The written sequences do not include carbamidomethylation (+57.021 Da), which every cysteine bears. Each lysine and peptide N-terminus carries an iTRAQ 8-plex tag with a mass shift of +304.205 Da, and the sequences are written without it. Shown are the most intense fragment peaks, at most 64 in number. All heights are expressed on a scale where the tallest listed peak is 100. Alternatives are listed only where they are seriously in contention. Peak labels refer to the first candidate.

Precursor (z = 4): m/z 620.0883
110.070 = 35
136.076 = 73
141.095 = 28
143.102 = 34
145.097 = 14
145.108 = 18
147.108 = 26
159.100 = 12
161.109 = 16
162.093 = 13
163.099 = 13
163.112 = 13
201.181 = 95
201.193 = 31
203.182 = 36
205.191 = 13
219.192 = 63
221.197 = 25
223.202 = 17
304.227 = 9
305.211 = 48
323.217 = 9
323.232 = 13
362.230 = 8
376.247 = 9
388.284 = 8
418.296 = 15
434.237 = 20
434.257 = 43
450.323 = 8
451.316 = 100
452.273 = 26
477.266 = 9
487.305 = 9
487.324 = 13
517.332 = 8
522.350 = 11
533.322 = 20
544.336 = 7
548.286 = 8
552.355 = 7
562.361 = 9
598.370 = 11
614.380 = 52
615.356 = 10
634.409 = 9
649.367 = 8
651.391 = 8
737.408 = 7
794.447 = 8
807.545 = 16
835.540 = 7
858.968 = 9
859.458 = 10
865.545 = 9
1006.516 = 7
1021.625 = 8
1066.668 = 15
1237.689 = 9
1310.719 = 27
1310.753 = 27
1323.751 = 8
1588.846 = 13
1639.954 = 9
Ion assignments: 451.316 -> y1 +K; 614.380 -> y2 +Y; 434.257 -> b1 +E; 533.322 -> b2 +V; 1066.668 -> b4 +TK; 598.370 -> b5²⁺ +E; 1310.753 -> b6 +D; 737.408 -> b7²⁺ +Y; 136.076 -> immonium Y; 305.211 -> cleaved tag
Ranking:
  EVTKEDYNEFYK (99%)
Mods: only the fixed ones
Error: -0.5 ppm
Bond coverage: 8 of 11
Observed mass: 2476.324 Da

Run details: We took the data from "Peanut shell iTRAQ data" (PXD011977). Sample source (organism): Arachis hypogaea. The sample was digested using trypsin. Mass spectrometer used: TripleTOF 5600.